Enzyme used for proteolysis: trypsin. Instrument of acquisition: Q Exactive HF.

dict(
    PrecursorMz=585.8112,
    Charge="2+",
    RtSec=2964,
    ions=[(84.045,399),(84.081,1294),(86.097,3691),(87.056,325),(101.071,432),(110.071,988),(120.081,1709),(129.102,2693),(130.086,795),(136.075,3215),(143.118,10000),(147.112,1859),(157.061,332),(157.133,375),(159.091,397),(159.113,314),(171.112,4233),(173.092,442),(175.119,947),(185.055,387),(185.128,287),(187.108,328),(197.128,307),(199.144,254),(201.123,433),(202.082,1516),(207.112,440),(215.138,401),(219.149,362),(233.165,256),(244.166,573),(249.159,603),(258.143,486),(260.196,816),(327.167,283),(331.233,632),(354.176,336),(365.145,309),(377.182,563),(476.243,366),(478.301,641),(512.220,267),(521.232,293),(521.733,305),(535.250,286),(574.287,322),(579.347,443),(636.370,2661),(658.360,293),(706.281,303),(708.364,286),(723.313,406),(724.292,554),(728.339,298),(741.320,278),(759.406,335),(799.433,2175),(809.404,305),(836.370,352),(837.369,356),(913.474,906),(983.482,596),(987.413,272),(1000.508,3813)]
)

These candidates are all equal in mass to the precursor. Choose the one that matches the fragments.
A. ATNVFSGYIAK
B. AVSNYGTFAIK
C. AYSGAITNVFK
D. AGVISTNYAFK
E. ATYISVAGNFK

Option B, AVSNYGTFAIK.

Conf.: 99%
Fragment matches: [(84.081, "K-NH3 immonium"), (86.097, "L/I immonium"), (87.056, "N immonium"), (120.081, "F immonium"), (129.102, "y1-H2O+"), (130.086, "y1-NH3+"), (136.075, "Y immonium"), (143.118, "a2+"), (147.112, "y1+"), (157.133, "internal AI-CO"), (159.113, "internal VS-CO"), (171.112, "b2+"), (185.128, "internal AI"), (187.108, "internal VS"), (202.082, "internal SN"), (258.143, "b3+"), (260.196, "y2+"), (331.233, "y3+"), (354.176, "b4-H2O+"), (365.145, "internal SNY"), (377.182, "internal GTFA"), (478.301, "y4+"), (535.250, "b5+"), (579.347, "y5+"), (636.370, "y6+"), (799.433, "y7+"), (913.474, "y8+"), (983.482, "y9-NH3+"), (1000.508, "y9+")]